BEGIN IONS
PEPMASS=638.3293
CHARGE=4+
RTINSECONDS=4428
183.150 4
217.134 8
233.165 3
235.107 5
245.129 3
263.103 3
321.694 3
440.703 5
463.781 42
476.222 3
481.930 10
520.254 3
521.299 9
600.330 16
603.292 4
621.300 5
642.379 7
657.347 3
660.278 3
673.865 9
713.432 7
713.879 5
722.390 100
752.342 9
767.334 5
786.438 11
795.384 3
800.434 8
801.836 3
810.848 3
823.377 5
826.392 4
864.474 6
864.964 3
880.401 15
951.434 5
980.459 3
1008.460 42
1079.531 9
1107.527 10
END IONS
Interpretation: RAYETMAGAGVPFSAN[+0.9840]GRPLASGIR (0.99)
PTMs: deamidation on N16
Formula: C110H176N34O34S
Calculated mass: 2549.2809 Da
Mass error: +2.8 ppm
Intensity explained: 85%
Source protein: Metastasis-associated protein MTA2 (MTA2, O94776)
Location: 560-584
Neutral mass: 2549.288 Da
Assignments: y7 at 713.432, y9++ at 463.781, y10++ at 521.299, y12++ at 600.330, y13++ at 673.865, y14++ at 722.390, y14+++ at 481.930, y16++ at 800.434, b4 at 520.254, b5 at 621.300, b6 at 752.342, b7 at 823.377, b8 at 880.401, b8++ at 440.703, b9 at 951.434, b9++ at 476.222, b10 at 1008.460, b11 at 1107.527, y14-NH3++ at 713.879, b5-H2O at 603.292, a7 at 795.384, a10 at 980.459, a11 at 1079.531, int(PF-CO) at 217.134, int(AY) at 235.107, int(PF) at 245.129

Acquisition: Origin (species): Homo sapiens. Sample conditions: treatment: SP1 motif DNA; method: label-free; digestion: trypsin and LysC. Digestion enzyme: trypsin. Precursors were fragmented using HCD.